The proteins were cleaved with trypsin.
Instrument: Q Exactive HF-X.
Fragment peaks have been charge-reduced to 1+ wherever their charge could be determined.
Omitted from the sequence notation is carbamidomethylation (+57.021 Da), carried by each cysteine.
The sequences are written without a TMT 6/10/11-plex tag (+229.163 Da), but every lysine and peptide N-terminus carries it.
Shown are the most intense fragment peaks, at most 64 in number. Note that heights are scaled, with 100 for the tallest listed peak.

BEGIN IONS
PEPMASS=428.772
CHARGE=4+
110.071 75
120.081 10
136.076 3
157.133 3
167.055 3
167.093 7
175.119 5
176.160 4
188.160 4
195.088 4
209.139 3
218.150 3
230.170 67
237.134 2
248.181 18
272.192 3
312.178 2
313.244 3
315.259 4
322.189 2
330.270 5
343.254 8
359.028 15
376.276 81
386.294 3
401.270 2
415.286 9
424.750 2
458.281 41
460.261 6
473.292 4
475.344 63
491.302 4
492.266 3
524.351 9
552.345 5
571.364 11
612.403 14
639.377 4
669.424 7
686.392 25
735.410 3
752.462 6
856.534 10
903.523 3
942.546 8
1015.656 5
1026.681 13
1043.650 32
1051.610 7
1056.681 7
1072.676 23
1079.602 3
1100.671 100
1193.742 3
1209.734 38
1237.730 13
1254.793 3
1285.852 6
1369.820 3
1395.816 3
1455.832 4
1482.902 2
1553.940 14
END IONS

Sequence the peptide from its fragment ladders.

Charge 4+ and m/z 428.772 put the neutral mass of the precursor at 1711.059 Da.

Beginning at water plus a proton (19.018), read the y ions from the C-terminus:
y1 376.276: +357.258 = K(+229.16)
y2 475.344: +99.068 = V
y3 612.403: +137.059 = H
y4 669.424: +57.021 = G
y5 1026.681: +357.257 = K(+229.16)
y7 1254.793: +228.112 = possibly D + L/I, or E + V, or M + P
y8 1369.820: +115.027 = D
Remaining mass between the last y ion and MH+: 342.25 = L/I with the terminal +229.16

b series read N-terminus first; origin at a proton (1.007):
b1 343.254: +342.247 = L/I with the terminal +229.16
b2 458.281: +115.027 = D
b3 571.364: +113.083 = L/I
b4 686.392: +115.028 = D
b5 1043.650: +357.258 = K(+229.16)
b6 1100.671: +57.021 = G
b7 1237.730: +137.059 = H
The last b ion falls 456.33 short of MH+ minus water, which corresponds to possibly K(+229.16) + V

Calculated mass 1711.060 Da; matched peptide LDIDKGHVK. The mass differences alone cannot distinguish L from I.

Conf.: 99%
Fragment ions:
- y1, 376.28
- y2, 475.34
- y3, 612.40
- y4, 669.42
- y5, 1026.68
- y7, 1254.79
- y8, 1369.82
- b1, 343.25
- b2, 458.28
- b3, 571.36
- b4, 686.39
- b5, 1043.65
- b6, 1100.67
- b7, 1237.73
- a1, 315.26
- a5, 1015.66
- a6, 1072.68
- a7, 1209.73
- p++, 856.53
- GH-CO internal, 167.09
- GH internal, 195.09
- HV-CO internal, 209.14
- HV internal, 237.13
- KG internal, 415.29
- DK internal, 473.29
- KGH internal, 552.35
- immonium H, 110.07
- whole tag, 230.17